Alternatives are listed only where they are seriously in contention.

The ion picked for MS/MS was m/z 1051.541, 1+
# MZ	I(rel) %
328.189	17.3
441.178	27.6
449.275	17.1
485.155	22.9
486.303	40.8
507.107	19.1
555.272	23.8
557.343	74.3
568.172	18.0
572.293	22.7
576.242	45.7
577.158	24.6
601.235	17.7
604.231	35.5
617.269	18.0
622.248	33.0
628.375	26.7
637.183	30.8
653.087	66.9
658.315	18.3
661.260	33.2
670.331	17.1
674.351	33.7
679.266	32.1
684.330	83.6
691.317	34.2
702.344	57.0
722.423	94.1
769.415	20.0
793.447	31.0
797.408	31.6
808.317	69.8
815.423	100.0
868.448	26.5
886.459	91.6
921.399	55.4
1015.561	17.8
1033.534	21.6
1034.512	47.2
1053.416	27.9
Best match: EEAPKFLAF
Estimated probability: 99%
PTMs: none; Monoisotopic mass: 1050.5386 Da; Bonds covered: 6 of 8; Order not fixed by the main ion series: P4-K5
Peak annotations: 486.30: int PKFL; 555.27: b(5); 557.34: int PKFLA; 674.35: a(6); 684.33: b(6)-H2O; 702.34: b(6); 722.42: y(6); 793.45: y(7); 797.41: b(7)-H2O; 815.42: b(7); 868.45: b(8)-H2O; 886.46: b(8); 1033.53: p-H2O; 1034.51: p-NH3

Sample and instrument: The analysed material came from Homo sapiens. Sample details: material: pleural effusion cells; clinical group: epithelioid malignant pleural mesothelioma; extract: HLA class I peptides (W6/32 immunoprecipitation). A protease was not used on the sample before the peptides were measured. MS instrument: Bruker Daltonics timsTOF series.